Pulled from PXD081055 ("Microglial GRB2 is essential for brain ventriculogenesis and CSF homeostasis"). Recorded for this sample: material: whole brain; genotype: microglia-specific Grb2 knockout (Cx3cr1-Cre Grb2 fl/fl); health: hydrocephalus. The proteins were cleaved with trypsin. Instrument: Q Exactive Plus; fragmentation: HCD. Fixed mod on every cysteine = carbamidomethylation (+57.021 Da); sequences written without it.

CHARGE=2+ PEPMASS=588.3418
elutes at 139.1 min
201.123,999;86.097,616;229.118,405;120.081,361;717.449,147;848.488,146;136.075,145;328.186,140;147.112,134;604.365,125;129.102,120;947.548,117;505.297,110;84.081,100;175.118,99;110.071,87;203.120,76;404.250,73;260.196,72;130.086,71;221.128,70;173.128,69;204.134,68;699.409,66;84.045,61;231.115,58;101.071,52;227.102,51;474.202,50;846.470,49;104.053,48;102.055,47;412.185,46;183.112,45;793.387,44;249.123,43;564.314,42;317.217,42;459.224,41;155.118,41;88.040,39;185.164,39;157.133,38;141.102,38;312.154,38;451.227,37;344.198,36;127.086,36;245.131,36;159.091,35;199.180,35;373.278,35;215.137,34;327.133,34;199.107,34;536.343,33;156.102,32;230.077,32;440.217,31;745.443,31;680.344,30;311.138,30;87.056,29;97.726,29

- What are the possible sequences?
  DIVMLVTSLGK, probability 99%

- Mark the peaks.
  {"147.112": "y1", "204.134": "y2", "317.217": "y3", "404.250": "y4", "505.297": "y5", "604.365": "y6", "717.449": "y7", "848.488": "y8", "947.548": "y9", "229.118": "b2", "328.186": "b3", "459.224": "b4", "129.102": "y1-H2O", "130.086": "y1-NH3", "88.040": "a1", "201.123": "a2", "203.120": "int VM-CO", "231.115": "int VM", "245.131": "int ML", "344.198": "int IVM", "84.081": "Imm-K-NH3", "86.097": "Imm-L/I", "104.053": "Imm-M"}

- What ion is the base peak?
  m/z 201.123 = a2; the first 2 residues (DI), charge 1+, minus CO.

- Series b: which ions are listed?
  b2, b3 and b4.

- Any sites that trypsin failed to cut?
  None present.

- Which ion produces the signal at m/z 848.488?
  The ion y8 accounts for m/z 848.488: the last 8 residues (MLVTSLGK), charge 1+.